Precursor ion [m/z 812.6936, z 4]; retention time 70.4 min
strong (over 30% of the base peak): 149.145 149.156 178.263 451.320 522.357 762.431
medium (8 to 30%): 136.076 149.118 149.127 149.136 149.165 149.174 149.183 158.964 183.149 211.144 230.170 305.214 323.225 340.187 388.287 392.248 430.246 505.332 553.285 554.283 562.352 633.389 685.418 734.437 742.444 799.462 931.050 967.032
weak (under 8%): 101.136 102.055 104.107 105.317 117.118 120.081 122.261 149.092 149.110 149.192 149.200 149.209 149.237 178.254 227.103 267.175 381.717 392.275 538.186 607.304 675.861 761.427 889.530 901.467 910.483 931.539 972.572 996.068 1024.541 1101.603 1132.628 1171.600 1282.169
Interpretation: [+304.2071]-SLGAEPLEVDLK[+304.2071]ESGEGQ[+0.9840]GGYAK[+304.2071]
How sure: highly likely, 85%
Modified residues: a TMTpro tag on the N-terminus, a TMTpro tag on K12, deamidation on Q18 and a TMTpro tag on K23
Precursor mass error: +0.4 ppm
Bonds covered: 17 of 22
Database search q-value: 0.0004
From protein: NAD(P) transhydrogenase, mitochondrial (Nnt, Q61941)
Residues the ladder does not order: P6-L7, E13-S14, G15-Q18
Assignments:
E immonium 102.055
Y immonium 136.076
internal PL-CO 183.149
internal PL 211.144
internal EP 227.103
tag ion 305.214
internal EPL 340.187
b1 392.248
y1 451.320
b2 505.332
y2 522.357
internal PLEVD 554.283
b3 562.352
b4 633.389
y3 685.418
a5 734.437
y4 742.444
b5 762.431
y5 799.462
y12-H2O²⁺ 901.467
y12²⁺ 910.483
b12²⁺ 931.050
y13²⁺ 967.032
b7 972.572
y14²⁺ 1024.541
b8 1101.603
y9 1171.600
b20²⁺ 1282.169

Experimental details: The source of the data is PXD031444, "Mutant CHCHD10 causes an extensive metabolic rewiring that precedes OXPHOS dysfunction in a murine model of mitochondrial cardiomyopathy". Material from Mus musculus was analysed. Sample conditions: material: heart. Protein cleavage by trypsin. Instrument: Orbitrap Fusion Lumos, HCD.